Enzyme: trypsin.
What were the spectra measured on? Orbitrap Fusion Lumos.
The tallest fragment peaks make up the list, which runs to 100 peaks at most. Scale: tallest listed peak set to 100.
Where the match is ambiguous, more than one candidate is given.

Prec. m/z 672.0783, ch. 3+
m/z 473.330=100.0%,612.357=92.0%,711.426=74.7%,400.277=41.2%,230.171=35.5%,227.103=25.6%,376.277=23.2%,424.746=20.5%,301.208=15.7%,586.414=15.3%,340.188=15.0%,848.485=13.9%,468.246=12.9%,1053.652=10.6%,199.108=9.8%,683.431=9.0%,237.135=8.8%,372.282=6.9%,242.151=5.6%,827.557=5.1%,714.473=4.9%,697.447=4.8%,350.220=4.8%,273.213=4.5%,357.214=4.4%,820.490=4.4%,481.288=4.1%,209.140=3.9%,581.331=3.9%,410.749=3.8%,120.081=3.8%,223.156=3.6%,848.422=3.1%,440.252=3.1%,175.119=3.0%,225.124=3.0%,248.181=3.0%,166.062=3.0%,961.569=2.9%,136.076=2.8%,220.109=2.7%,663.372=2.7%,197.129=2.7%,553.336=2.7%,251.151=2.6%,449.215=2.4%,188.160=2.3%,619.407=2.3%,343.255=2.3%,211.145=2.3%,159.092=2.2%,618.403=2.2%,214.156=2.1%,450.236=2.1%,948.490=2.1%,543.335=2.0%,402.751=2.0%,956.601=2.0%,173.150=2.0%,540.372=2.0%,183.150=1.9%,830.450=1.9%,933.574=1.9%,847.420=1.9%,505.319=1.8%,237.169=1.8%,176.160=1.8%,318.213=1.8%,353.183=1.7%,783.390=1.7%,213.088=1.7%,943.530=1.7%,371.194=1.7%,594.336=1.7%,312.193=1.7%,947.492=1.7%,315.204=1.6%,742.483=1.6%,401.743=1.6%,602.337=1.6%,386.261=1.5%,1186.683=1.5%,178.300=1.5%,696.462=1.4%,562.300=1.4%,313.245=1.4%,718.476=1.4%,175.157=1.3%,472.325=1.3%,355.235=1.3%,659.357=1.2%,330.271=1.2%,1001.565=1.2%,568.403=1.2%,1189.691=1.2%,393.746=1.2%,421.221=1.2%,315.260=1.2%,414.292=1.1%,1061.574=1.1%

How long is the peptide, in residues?
14 residues in total.

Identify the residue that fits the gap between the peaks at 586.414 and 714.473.
The gap comes to 128.059. The residue that fits is glutamine (Q), residue mass 128.059.

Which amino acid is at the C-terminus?
Lysine (K)

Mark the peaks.
376.277 = y1 | 473.330 = y2 | 237.169 = y2^2+ | 586.414 = y3 | 714.473 = y4 | 827.557 = y5 | 956.601 = y6 | 1053.652 = y7 | 301.208 = b1 | 400.277 = b2 | 612.357 = b4 | 711.426 = b5 | 848.485 = b6 | 424.746 = b6^2+ | 961.569 = b7 | 481.288 = b7^2+ | 594.336 = b9^2+ | 568.403 = y3-18 | 696.462 = y4-18 | 697.447 = y4-17 | 273.213 = a1 | 372.282 = a2 | 683.431 = a5 | 820.490 = a6 | 933.574 = a7 | 183.150 = internal-LP-28 | 197.129 = internal-VP | 199.108 = internal-PE-28 | 209.140 = internal-VH-28 | 211.145 = internal-LP | 213.088 = internal-PD | 214.156 = internal-LQ-28 | 223.156 = internal-HL-28 | 227.103 = internal-PE | 237.135 = internal-VH | 242.151 = internal-LQ | 251.151 = internal-HL | 340.188 = internal-LPE | 350.220 = internal-VHL | 353.183 = internal-ELQ-18 | 355.235 = internal-LQL | 371.194 = internal-ELQ | 449.215 = internal-PDVH | 468.246 = internal-PELQ | 562.300 = internal-PDVHL | 581.331 = internal-PELQL | 659.357 = internal-PDVHLP | 230.171 = whole tag

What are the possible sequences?
(tmt)-AVPDVHLPELQLPK(tmt)
ID confidence: 0.99

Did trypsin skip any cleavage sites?
No, none.